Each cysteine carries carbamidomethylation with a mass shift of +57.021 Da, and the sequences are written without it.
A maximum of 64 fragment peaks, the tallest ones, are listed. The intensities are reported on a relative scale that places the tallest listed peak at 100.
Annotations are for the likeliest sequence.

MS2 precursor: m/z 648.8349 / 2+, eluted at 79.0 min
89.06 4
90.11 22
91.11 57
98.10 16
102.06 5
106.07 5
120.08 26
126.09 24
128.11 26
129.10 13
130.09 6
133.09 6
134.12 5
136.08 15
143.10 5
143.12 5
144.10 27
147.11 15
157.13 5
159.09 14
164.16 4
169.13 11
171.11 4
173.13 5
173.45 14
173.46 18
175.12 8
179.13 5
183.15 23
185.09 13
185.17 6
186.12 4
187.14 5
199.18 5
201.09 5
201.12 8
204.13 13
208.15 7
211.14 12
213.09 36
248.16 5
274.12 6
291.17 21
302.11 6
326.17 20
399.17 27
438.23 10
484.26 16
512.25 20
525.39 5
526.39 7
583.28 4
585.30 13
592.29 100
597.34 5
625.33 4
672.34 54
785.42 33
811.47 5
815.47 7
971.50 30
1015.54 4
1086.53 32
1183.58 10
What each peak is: 147.11 = y1 | 204.13 = y2 | 291.17 = y3 | 438.23 = y4 | 585.30 = y5 | 672.34 = y6 | 785.42 = y7 | 971.50 = y8 | 1086.53 = y9 | 1183.58 = y10 | 592.29 = y10^2+ | 211.14 = b2 | 326.17 = b3 | 512.25 = b4 | 625.33 = b5 | 129.10 = y1-18 | 130.09 = y1-17 | 186.12 = y2-18 | 583.28 = y10-18^2+ | 183.15 = a2 | 484.26 = a4 | 597.34 = a5 | 173.13 = int. LS-28 | 185.09 = int. PD-28 | 201.12 = int. LS | 213.09 = int. PD | 274.12 = int. DW-28 | 302.11 = int. DW | 399.17 = int. PDW | 120.08 = immonium F | 159.09 = immonium W
Top hit: LPDWLSFFSGK
Probability: 0.99
Formula: C64H89N13O16
Precursor mass error: +0.2 ppm
Matched intensity: 63%
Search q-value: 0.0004
Observed mass: 1295.655 Da
Order not shown by the fragments: none

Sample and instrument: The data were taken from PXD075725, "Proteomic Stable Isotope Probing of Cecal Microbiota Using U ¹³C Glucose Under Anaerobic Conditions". The sample: organism: mouse cecal microbiota; treatment: 100% U-13C glucose labelling; medium: deoxygenated M9 medium with 0.3 g/L sodium thioglycolate; setting: anaerobic incubation. Proteins were subjected to digestion with trypsin. MS instrument: Orbitrap Fusion Lumos | fragmentation: HCD.